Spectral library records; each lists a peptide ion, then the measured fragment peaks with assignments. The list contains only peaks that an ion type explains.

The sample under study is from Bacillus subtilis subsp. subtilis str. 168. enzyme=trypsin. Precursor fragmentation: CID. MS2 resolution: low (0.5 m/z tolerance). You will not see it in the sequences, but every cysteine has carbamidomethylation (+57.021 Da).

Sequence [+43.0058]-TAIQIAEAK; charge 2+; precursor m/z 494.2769
198.12 4 b2-H2O
301.35 15 a3
347.19 24 y3
418.25 11 y4
457.29 7 b4
485.10 100 precursor-H2O²⁺
531.40 10 y5
570.28 14 b5
641.26 28 b6
659.39 24 y6
772.44 8 y7
773.39 4 y7 M+1
823.45 5 b8-H2O
841.46 7 b8
843.59 9 y8
Assignment confidence: highly likely, 90%